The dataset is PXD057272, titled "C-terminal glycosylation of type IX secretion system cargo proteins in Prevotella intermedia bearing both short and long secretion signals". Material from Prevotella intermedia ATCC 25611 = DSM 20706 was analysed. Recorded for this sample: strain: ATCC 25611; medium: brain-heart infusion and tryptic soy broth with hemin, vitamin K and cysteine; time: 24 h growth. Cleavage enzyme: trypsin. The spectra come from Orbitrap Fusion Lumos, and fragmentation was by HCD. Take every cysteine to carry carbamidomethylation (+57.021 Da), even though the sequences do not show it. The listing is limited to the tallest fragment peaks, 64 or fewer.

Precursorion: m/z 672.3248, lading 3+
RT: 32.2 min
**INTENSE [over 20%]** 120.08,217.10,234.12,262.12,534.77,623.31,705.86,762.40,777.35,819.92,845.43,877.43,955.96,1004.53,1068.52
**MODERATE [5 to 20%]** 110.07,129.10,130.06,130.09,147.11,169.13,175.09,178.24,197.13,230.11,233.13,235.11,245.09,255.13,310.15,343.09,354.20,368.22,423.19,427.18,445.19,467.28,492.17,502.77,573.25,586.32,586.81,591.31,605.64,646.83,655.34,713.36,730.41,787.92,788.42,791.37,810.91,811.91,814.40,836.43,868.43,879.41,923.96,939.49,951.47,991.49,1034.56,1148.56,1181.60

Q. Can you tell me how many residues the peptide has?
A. 17 residues in total.

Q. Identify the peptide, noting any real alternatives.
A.
1. NFDDLTQIPRPTGHM(ox)EK, 99%

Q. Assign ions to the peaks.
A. immonium H (110.07); immonium F (120.08); y1-H2O (129.10); y1-NH3 (130.09); y1 (147.11); int TQ (230.11); a2 (234.12); b2-NH3 (245.09); b2 (262.12); y3 (423.19); int DDLT (445.19); b4 (492.17); y9-CH4SO^2 (502.77); y9^2 (534.77); y10^2 (591.31); y11-NH3^2 (646.83); y11^2 (655.34); y12^2 (705.86); y13-CH4SO^2 (730.41); y13^2 (762.40); y14-CH4SO^2 (787.92); y14-CH4SO^2 iso1 (788.42); y14-H2O^2 (810.91); y14^2 (819.92); y15-CH4SO^2 (845.43); y15-H2O^2 (868.43); y15^2 (877.43); y9-CH4SO (1004.53); y9 (1068.52); y10 (1181.60)

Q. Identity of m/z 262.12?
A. The annotation at m/z 262.12 is b2, which stands for the first 2 residues (NF), charge 1+.

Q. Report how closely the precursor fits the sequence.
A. The expected m/z is 672.3266, making the error -2.6 ppm.

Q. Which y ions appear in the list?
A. y1, y3, y9, y10, y11, y12, y13, y14 and y15.